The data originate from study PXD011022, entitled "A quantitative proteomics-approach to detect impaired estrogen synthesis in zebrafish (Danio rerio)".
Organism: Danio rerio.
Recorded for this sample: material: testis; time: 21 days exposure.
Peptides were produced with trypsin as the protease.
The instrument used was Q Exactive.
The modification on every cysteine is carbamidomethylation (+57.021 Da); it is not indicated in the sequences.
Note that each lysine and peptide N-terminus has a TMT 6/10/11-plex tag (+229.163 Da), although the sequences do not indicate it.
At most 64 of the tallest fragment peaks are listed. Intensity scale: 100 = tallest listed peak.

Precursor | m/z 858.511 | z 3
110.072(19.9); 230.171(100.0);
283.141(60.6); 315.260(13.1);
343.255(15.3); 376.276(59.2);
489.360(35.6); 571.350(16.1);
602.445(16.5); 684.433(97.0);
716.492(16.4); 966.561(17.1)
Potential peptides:
  LPMLPANLLSLDVNHNLLK (0.90)
Modifications: only the fixed ones | Chemical formula: C112[13C]8H203N27[15N]2O30S | Theoretical neutral mass: 2572.5180 Da | Bond coverage: 8 of 18 | Observed mass: 2572.511 Da
Fragment annotation:
110.072(19.9) "imm H"; 230.171(100.0) "intact tag";
283.141(60.6) "int PAN"; 315.260(13.1) "a1";
343.255(15.3) "b1"; 376.276(59.2) "y1";
489.360(35.6) "y2"; 571.350(16.1) "b3";
602.445(16.5) "y3"; 684.433(97.0) "b4";
716.492(16.4) "y4"; 966.561(17.1) "b7"